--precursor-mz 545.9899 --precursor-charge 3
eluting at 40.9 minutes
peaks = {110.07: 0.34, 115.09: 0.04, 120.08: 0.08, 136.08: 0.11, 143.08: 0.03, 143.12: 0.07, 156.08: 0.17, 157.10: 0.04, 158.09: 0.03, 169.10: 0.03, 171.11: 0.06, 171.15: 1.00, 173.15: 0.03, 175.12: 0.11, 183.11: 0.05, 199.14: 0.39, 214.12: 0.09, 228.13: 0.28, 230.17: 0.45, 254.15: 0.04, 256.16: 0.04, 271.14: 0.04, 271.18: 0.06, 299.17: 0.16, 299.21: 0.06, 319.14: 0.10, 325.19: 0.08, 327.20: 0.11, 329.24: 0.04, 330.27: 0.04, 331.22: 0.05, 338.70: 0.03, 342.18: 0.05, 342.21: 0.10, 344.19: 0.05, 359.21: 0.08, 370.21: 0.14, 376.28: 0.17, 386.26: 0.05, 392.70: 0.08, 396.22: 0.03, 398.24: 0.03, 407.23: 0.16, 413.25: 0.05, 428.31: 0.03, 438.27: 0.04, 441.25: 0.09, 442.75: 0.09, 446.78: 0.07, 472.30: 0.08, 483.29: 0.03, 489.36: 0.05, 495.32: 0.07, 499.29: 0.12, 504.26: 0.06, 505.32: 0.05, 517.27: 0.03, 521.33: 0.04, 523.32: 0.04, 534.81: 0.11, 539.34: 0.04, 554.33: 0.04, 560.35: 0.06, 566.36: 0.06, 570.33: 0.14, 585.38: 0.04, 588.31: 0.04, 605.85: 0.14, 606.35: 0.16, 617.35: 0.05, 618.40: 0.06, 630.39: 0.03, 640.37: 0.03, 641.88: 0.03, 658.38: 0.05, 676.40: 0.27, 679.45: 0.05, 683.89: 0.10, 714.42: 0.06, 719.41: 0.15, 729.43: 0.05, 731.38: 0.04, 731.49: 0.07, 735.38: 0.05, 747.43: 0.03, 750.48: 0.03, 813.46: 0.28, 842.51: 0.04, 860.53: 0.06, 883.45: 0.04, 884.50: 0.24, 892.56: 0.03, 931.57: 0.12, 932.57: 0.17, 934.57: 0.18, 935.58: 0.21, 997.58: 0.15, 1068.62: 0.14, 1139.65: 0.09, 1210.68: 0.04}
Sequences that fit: {"VVAGVAAALAHK(tmt)YH": "high"}
Mods: a TMT 6/10/11-plex tag on K12; Theoretical neutral mass: 1634.9460 Da; Bonds covered: 12 of 13; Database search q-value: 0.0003; Observed mass: 1634.948 Da; Order not shown by the fragments: none
Assignments: a2 at 171.15, cleaved tag at 230.17, b2 at 199.14, Imm-H at 110.07, int(VAG) at 228.13, y4 at 813.46, y3 at 676.40, y5 at 884.50, y1 at 156.08, y4²⁺ at 407.23, y9²⁺ M+1 at 606.35, int(AGVA) at 299.17, y6 at 997.58, y12²⁺ at 719.41, y9²⁺ at 605.85, y7 at 1068.62, y8²⁺ at 570.33, y6²⁺ at 499.29, y7²⁺ at 534.81, Imm-Y at 136.08, b4 at 327.20, y2 at 319.14, y11²⁺ at 683.89, int(AAA) at 214.12, y8 at 1139.65, y5²⁺ at 442.75, int(HK(tmt)) at 495.32, int(VA-CO) at 143.12, int(VA) at 171.11, a4 at 299.21, int(AHK(tmt)) at 566.36, int(AHK(tmt)Y) at 729.43, y3-H2O at 658.38, int(LAHK(tmt)) at 679.45, y9 at 1210.68, int(AA-CO) at 115.09, int(K(tmt)Y) at 521.33, int(AAL) at 256.16, int(GV) at 157.10, y3²⁺ at 338.70, int(AA) at 143.08

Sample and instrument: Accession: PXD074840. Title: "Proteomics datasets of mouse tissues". The sample was prepared from Mus musculus. The sample: strain: C57BL/6N; sex: male and female mixed in TMT set. Proteolysis was carried out with trypsin. Precursors were fragmented using HCD; instrument: Orbitrap Exploris 240.